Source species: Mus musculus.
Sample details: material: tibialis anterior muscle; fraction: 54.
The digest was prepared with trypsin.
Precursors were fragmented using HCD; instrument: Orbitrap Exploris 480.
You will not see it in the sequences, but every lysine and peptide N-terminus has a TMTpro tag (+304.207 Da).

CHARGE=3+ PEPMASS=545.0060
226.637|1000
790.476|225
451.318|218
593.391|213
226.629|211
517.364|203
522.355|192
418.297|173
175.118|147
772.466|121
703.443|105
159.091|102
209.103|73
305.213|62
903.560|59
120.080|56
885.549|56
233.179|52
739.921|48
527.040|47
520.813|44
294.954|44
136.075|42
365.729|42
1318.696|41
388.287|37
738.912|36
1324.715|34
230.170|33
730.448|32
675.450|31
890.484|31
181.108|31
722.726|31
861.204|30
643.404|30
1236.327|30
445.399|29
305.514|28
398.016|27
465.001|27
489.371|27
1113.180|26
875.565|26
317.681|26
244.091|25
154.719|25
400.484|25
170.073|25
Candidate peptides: {"LVWSIHAAK": "99%"}
Elemental formula: C65[13C]14H127N15[15N]4O17; Precursor mass error: -2.9 ppm; Organism: Mus musculus; Stretches of unproven order: none
Identified fragments: 790.48 (b4), 451.32 (y1), 593.39 (y3), 517.36 (b2), 522.36 (y2), 418.30 (b1), 772.47 (b4-H2O), 703.44 (b3), 159.09 (imm(W)), 209.10 (HA internal), 305.21 (whole tag), 903.56 (b5), 885.55 (b5-H2O), 520.81 (b6^2), 365.73 (y4^2), 730.45 (y4), 675.45 (a3), 181.11 (HA-CO internal), 489.37 (a2), 875.57 (a5)